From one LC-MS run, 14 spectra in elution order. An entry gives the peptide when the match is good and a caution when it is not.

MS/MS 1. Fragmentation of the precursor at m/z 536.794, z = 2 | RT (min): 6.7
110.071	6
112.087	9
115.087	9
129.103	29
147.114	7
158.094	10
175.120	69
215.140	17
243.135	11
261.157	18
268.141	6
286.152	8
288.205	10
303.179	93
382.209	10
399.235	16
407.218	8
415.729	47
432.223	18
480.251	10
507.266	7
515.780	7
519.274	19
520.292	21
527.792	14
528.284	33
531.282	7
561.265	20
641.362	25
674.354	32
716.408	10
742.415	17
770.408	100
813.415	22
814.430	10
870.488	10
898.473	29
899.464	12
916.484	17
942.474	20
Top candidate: LERIEEQR
Confidence in the match: 0.98
What each peak is: 112.087: imm R-NH3, 158.094: y1-NH3, 175.120: y1, 215.140: a2, 243.135: b2, 286.152: y2-NH3, 303.179: y2, 382.209: b3-NH3, 399.235: b3, 407.218: y6-NH3^2, 415.729: y6^2, 432.223: y3, 480.251: y7^2, 527.792: parent-H2O^2, 528.284: parent-NH3^2, 561.265: y4, 641.362: b5, 674.354: y5, 742.415: a6, 770.408: b6, 898.473: b7, 942.474: y7-NH3

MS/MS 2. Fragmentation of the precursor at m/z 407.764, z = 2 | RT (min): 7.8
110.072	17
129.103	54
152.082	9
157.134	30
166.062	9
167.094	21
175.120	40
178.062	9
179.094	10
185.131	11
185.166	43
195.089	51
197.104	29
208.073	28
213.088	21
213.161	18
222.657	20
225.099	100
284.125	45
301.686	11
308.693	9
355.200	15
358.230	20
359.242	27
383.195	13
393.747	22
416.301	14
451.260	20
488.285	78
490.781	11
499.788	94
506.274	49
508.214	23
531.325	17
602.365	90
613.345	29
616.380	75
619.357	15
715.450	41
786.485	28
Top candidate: VLADIKR
Confidence in the match: 0.85
What each peak is: 175.120: y1, 185.166: a2, 213.161: b2, 301.686: y5^2, 358.230: y6^2, 416.301: y3, 531.325: y4, 602.365: y5, 715.450: y6
Likely interfering peptide: SHPDAVKEALR, charge 3, m/z 408.23; its peaks: 225.099: b2, 359.242: y3, 488.285: y4, 508.214: b5, 616.380: y5, 786.485: y7

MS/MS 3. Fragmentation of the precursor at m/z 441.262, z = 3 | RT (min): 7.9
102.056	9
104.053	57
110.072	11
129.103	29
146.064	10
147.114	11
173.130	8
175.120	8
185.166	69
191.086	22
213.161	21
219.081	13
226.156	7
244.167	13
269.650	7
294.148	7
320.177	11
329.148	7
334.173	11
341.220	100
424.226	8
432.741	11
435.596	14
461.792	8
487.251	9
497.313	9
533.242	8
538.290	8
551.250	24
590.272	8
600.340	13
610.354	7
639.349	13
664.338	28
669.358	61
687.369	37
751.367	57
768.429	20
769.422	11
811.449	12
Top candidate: not identified

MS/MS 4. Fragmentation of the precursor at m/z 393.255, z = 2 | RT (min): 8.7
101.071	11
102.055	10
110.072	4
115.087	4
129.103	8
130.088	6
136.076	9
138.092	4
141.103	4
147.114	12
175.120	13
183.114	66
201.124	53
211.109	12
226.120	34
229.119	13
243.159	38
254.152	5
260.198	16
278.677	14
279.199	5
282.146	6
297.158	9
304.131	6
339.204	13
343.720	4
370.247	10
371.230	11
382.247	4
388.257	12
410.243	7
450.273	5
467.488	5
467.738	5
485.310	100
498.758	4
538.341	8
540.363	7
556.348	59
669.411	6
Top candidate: none found

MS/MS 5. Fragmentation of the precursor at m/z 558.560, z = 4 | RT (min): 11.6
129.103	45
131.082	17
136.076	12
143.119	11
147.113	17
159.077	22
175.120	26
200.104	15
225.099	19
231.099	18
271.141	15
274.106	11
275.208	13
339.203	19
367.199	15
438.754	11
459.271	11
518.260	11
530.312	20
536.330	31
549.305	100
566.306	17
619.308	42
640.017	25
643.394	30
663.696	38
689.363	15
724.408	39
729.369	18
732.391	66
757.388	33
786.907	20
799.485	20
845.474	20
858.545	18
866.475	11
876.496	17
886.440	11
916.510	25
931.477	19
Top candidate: unknown

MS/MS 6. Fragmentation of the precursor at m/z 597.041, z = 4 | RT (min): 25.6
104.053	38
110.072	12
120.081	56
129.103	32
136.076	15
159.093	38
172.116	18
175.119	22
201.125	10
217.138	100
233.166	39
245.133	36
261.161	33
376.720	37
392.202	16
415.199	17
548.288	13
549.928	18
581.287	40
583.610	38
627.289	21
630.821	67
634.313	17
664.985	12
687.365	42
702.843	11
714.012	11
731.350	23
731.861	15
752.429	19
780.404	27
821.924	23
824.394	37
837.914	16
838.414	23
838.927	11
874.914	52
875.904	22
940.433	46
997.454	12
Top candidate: unassigned

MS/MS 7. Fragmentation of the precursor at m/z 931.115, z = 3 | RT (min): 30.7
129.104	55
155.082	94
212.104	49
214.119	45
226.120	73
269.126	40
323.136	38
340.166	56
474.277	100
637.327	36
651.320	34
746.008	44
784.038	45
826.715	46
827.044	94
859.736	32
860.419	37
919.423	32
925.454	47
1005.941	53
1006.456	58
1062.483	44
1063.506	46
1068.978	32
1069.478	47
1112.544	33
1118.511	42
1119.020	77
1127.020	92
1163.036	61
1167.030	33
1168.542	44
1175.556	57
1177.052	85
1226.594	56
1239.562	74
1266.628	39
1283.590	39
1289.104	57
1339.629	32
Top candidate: unknown

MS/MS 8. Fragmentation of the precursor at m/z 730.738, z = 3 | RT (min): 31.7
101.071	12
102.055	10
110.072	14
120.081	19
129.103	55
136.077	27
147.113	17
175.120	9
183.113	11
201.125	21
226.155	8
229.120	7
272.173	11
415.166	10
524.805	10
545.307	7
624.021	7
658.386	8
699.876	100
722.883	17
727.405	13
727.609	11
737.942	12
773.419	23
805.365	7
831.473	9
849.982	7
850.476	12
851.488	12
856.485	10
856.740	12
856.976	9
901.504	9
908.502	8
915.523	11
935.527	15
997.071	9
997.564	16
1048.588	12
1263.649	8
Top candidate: unassigned

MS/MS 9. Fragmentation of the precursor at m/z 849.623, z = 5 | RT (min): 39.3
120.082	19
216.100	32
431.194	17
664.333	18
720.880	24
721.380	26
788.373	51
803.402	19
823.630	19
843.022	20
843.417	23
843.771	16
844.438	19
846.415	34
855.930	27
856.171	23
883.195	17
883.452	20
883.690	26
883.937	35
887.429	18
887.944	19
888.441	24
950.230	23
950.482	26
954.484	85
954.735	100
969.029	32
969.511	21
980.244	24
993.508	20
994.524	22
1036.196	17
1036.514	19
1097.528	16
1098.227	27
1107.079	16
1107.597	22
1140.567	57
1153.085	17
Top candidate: not identified

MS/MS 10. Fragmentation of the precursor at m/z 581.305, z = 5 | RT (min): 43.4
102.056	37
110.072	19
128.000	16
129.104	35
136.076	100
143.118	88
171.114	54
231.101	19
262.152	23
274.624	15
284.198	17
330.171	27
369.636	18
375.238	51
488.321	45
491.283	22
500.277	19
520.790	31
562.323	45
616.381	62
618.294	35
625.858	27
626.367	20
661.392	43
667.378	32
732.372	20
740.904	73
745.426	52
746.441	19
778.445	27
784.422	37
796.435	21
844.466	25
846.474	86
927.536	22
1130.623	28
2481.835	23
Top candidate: no confident match
A peptide near this m/z would explain some peaks: AVIDTINGLTEQILSR, charge 3, m/z 581.66; its peaks: 171.114: b2, 262.152: y2, 284.198: b3, 375.238: y3, 488.321: y4, 616.381: y5, 784.422: b8, 1130.623: y10

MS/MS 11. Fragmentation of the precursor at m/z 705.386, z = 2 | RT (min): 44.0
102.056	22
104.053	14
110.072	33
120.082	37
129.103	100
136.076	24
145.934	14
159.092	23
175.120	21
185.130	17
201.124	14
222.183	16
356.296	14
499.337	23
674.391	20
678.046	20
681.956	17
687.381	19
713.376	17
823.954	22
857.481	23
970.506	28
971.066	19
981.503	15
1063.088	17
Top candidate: not identified

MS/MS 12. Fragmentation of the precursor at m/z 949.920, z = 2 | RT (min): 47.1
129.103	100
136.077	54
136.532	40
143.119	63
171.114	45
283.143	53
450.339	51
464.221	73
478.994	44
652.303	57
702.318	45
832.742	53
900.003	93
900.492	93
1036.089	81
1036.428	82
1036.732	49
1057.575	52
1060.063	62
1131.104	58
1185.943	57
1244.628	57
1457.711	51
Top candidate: none found

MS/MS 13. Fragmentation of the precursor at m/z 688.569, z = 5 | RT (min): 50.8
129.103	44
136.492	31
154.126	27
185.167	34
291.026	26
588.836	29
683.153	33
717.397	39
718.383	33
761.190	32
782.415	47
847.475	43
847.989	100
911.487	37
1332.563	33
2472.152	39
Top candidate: no reliable match

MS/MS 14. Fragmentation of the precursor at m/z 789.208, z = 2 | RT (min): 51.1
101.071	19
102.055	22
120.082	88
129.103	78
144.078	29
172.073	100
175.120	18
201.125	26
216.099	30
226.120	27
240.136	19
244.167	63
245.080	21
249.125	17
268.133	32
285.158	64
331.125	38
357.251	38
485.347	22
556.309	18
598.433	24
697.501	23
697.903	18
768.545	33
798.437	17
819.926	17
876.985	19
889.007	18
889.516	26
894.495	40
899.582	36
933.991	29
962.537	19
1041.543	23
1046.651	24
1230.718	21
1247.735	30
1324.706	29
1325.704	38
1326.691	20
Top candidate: no peptide assigned
A peptide near this m/z would explain some peaks: NGLSQDIDEFSNFMAVLKLPK, charge 3, m/z 789.41; its peaks: 172.073: b2, 244.167: y2, 285.158: b3, 357.251: y3, 485.347: y4, 598.433: y5, 697.501: y6

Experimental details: Taxonomy: Acididesulfobacillus acetoxydans. Sample conditions: strain: DSM 29876; material: cells; medium: anoxic basal medium with glycerol and yeast extract; time: mid-exponential phase; treatment: nitrate as electron acceptor (20 mM nitrate). Proteolysis: trypsin. Note that the data were acquired on Orbitrap Exploris 480 with HCD fragmentation.